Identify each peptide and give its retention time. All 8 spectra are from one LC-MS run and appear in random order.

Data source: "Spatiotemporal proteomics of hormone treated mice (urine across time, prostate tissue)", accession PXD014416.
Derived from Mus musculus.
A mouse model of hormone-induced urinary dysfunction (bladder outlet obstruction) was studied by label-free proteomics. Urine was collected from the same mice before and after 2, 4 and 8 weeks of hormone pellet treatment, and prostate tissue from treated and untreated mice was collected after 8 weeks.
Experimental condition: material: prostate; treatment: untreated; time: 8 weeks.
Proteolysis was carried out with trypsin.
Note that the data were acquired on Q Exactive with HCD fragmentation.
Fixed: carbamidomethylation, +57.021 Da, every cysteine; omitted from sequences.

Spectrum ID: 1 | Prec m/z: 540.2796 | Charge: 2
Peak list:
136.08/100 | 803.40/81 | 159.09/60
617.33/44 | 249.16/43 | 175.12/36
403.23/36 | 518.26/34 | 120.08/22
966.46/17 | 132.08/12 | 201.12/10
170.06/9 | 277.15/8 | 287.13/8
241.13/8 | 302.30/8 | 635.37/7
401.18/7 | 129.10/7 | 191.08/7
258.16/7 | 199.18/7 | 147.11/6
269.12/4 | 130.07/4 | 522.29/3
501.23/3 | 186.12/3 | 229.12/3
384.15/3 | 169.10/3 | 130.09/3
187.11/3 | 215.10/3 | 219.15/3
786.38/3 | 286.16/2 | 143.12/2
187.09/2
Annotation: 175.12 (y1+ +R) | 403.23 (y3+ +VE) | 518.26 (y4+ +D) | 617.33 (y5+ +V) | 803.40 (y6+ +W) | 966.46 (y7+ +Y) | 277.15 (b2+ +LY) | 287.13 (y2-NH3+) | 501.23 (y4-NH3+) | 786.38 (y6-NH3+) | 249.16 (a2+) | 187.11 (int(VD-CO)) | 201.12 (int(VE-CO)) | 215.10 (int(VD)) | 229.12 (int(VE)) | 258.16 (int(WV-CO)) | 286.16 (int(WV)) | 401.18 (int(WVD)) | 136.08 (Y immonium) | 159.09 (W immonium)
First choice: LYWVDVER
Posterior probability: 0.99
Other possibilities: none found
RT (min): 63.5

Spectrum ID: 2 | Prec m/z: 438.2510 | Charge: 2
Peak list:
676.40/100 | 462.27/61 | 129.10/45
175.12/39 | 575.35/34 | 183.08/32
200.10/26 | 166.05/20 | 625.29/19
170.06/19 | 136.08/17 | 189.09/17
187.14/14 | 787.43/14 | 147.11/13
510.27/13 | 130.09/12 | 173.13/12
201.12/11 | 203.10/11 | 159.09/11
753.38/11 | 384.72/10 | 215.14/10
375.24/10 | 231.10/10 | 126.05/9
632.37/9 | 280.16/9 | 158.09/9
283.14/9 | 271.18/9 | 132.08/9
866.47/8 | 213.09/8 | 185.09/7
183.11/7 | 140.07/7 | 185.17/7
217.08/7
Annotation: 175.12 (y1+ +R) | 375.24 (y3+ +SL) | 462.27 (y4+ +S) | 575.35 (y5+ +I) | 676.40 (y6+ +T) | 200.10 (b2+ +AQ) | 158.09 (y1-NH3+) | 271.18 (y2-NH3+) | 787.43 (y7-NH3+) | 183.08 (b2-NH3+) | 283.14 (b3-H2O+) | 173.13 (int(IS-CO)) | 183.11 (int(IS-H2O)) | 187.14 (int(TI-CO)) | 201.12 (int(IS)) | 215.14 (int(TI))
First choice: AQTISSLR
Posterior probability: 0.99
Other possibilities: none found
RT (min): 23.6

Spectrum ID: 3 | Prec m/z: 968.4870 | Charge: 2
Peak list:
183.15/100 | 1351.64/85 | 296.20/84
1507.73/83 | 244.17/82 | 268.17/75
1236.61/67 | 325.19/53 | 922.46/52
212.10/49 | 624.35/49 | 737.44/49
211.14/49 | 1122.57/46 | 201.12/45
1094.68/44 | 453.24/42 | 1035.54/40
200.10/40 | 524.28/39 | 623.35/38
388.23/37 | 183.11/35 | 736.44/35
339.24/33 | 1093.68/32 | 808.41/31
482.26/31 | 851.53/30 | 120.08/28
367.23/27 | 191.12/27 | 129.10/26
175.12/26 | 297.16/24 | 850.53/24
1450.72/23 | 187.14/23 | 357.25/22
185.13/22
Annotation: 175.12 (y1+ +R) | 388.23 (y4+ +AAA) | 808.41 (y7+ +CFL) | 922.46 (y8+ +N) | 1035.54 (y9+ +L) | 1122.57 (y10+ +S) | 1236.61 (y11+ +N) | 1351.64 (y12+ +D) | 1450.72 (y13+ +V) | 1507.73 (y14+ +G) | 191.12 (a2+) | 268.17 (int(PLG)) | 367.23 (int(PLGV)) | 482.26 (int(PLGVD)) | 120.08 (F immonium)
First choice: AFPLGVDNSLNCFLAAAR
Posterior probability: 0.99
Other possibilities: none found
RT (min): 96.0

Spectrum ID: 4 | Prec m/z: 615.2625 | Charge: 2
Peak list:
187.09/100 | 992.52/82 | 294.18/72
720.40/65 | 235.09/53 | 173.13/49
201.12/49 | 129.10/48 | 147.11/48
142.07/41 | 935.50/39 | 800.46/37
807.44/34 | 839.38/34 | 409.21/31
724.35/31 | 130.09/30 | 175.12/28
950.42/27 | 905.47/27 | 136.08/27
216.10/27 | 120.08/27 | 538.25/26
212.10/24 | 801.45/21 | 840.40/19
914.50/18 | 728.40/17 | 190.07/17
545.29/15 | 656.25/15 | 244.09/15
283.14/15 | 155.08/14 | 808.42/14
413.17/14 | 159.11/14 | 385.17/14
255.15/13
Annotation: 147.11 (y1+ +K) | 294.18 (y2+ +F) | 409.21 (y3+ +D) | 538.25 (y4+ +E) | 724.35 (y6+ +SV) | 839.38 (y7+ +D) | 129.10 (y1-H2O+) | 130.09 (y1-NH3+) | 950.42 (y8-NH3+) | 235.09 (a2+) | 120.08 (F immonium)
First choice: MMQDSVEDFK
Posterior probability: 0.99
Other possibilities: none found
RT (min): 42.7

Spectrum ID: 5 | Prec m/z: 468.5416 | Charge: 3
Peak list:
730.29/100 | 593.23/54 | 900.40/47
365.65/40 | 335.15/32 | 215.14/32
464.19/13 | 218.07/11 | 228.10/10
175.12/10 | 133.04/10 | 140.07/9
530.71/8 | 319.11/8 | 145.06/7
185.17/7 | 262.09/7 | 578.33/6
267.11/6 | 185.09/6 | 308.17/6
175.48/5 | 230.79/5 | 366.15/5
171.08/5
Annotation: 175.12 (y1+ +R) | 335.15 (y2+ +C) | 464.19 (y3+ +E) | 593.23 (y4+ +E) | 730.29 (y5+ +H) | 365.65 (y5++) | 900.40 (y7+ +GI) | 530.71 (y8++ +C) | 215.14 (a2+) | 262.09 (int(TC)) | 267.11 (int(HE)) | 308.17 (int(GIH)) | 319.11 (int(TCG)) | 133.04 (C(cam) immonium)
First choice: IETCGIHEECR
Posterior probability: 0.98
Other possibilities: none found
RT (min): 20.6

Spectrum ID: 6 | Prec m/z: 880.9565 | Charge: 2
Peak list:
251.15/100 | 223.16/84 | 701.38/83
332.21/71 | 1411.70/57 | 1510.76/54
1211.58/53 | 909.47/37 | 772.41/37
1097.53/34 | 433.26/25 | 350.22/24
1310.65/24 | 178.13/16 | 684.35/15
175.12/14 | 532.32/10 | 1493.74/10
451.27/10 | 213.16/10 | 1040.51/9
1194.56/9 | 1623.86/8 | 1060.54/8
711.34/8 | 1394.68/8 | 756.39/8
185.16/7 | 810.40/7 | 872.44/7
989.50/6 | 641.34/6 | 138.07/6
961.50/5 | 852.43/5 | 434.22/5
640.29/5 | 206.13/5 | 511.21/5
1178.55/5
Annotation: 175.12 (y1+ +R) | 434.22 (y3+ +CV) | 701.38 (y6+ +PGL) | 772.41 (y7+ +A) | 909.47 (y8+ +H) | 1040.51 (y9+ +M) | 1097.53 (y10+ +G) | 1211.58 (y11+ +N) | 1310.65 (y12+ +V) | 1411.70 (y13+ +T) | 1510.76 (y14+ +V) | 251.15 (b2+ +HL) | 350.22 (b3+ +V) | 451.27 (b4+ +T) | 852.43 (b8+) | 989.50 (b9+ +H) | 1060.54 (b10+ +A) | 684.35 (y6-NH3+) | 1194.56 (y11-NH3+) | 1394.68 (y13-NH3+) | 1493.74 (y14-NH3+) | 332.21 (b3-H2O+) | 433.26 (b4-H2O+) | 532.32 (b5-H2O+) | 223.16 (a2+) | 961.50 (a9+) | 872.44 (p-NH3++) | 185.16 (int(LV-CO)) | 213.16 (int(LV))
First choice: HLVTVNGMHAPGLCVR
Posterior probability: 0.99
Other possibilities: none found
RT (min): 51.7

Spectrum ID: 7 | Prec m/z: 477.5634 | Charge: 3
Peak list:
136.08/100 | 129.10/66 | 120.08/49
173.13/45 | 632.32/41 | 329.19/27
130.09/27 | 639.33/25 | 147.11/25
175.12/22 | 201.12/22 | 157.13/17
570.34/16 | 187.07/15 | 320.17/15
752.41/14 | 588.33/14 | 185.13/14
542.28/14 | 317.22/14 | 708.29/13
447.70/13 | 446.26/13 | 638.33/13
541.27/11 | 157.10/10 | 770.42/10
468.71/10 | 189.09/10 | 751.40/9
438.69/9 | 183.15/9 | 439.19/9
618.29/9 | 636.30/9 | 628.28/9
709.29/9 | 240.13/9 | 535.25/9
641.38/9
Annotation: 147.11 (y1+ +K) | 317.22 (y3+ +GL) | 446.26 (y4+ +E) | 632.32 (y6+ +GE) | 535.25 (b4+) | 636.30 (b5+ +T) | 129.10 (y1-H2O+) | 130.09 (y1-NH3+) | 240.13 (b2-NH3+) | 120.08 (b2-H2O++) | 618.29 (b5-H2O+) | 136.08 (Y immonium)
First choice: KQYDTYGEEGLK
Posterior probability: 0.99
Other possibilities: none found
RT (min): 28.1

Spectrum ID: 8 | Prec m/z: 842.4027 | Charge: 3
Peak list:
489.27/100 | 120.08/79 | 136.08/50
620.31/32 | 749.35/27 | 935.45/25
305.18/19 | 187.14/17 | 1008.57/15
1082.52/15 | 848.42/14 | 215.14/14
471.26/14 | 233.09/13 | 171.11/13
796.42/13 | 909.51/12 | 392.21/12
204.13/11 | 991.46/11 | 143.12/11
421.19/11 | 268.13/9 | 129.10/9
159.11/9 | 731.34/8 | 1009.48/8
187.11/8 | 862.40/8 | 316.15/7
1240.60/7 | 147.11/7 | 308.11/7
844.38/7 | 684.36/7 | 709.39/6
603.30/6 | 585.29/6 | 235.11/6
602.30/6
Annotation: 147.11 (y1+ +K) | 204.13 (y2+ +G) | 305.18 (y3+ +T) | 392.21 (y4+ +S) | 489.27 (y5+ +P) | 620.31 (y6+ +M) | 749.35 (y7+ +E) | 848.42 (y8+ +V) | 935.45 (y9+ +S) | 1082.52 (y10+ +F) | 1240.60 (y12+ +SA) | 171.11 (b2+ +VA) | 862.40 (b8+) | 1009.48 (b9+ +F) | 129.10 (y1-H2O+) | 187.11 (y2-NH3+) | 471.26 (y5-H2O+) | 602.30 (y6-H2O+) | 731.34 (y7-H2O+) | 684.36 (b7-H2O+) | 844.38 (b8-H2O+) | 991.46 (b9-H2O+) | 143.12 (a2+) | 187.14 (int(TL-CO)) | 215.14 (int(TL)) | 235.11 (int(FS)) | 308.11 (int(CF)) | 316.15 (int(SVE)) | 421.19 (int(LCF)) | 120.08 (F immonium) | 136.08 (Y immonium)
First choice: VATDTTLCFLYSAFSVEMPSTGK
Posterior probability: 0.99
Other possibilities: none found
RT (min): 96.1